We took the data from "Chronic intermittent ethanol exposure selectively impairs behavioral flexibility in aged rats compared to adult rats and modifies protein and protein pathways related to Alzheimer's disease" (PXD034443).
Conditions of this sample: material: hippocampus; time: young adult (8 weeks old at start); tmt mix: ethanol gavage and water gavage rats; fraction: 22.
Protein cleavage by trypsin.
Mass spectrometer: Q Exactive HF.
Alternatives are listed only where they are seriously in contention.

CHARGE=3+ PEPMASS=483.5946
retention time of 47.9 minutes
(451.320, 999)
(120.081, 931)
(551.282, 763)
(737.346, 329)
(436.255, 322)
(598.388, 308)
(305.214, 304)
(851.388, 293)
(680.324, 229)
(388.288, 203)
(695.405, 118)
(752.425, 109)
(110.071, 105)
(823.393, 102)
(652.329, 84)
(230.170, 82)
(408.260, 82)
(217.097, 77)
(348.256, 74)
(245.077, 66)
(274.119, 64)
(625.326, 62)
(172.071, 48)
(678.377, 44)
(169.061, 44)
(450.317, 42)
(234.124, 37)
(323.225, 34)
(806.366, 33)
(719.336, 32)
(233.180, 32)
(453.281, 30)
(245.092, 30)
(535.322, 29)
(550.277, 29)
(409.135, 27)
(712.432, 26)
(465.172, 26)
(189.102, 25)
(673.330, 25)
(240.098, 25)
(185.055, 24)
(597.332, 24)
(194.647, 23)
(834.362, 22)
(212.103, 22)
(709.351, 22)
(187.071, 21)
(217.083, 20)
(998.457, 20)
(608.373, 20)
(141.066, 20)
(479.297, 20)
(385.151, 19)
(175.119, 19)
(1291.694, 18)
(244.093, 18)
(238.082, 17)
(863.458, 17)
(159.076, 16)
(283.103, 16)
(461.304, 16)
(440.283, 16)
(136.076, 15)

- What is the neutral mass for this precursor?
  With 1.00728 as the proton mass, (m/z − 1.00728) × 3 = 1447.762 Da.

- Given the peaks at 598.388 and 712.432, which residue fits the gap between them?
  Difference 114.044, in line with asparagine (N) (residue mass 114.043).

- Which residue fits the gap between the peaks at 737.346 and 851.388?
  The gap amounts to 114.042; the matching residue is asparagine (N) at residue mass 114.043.

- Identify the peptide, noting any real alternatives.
  (+304.21)-MDEGNFK(+304.21) - secure, 99%

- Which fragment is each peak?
  120.081 immonium F; 159.076 internal EG-CO; 169.061 internal EG-H2O; 172.071 internal GN; 187.071 internal EG; 217.083 internal DE-CO; 245.077 internal DE; 305.214 tag ion; 408.260 a(1); 436.255 b(1); 451.320 y(1); 551.282 b(2); 598.388 y(2); 652.329 a(3); 680.324 b(3); 695.405 y(3)-NH3; 709.351 a(4); 712.432 y(3); 719.336 b(4)-H2O; 737.346 b(4); 752.425 y(4)-NH3; 823.393 a(5); 834.362 b(5)-NH3; 851.388 b(5); 998.457 b(6)

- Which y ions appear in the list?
  y1, y2 and y3.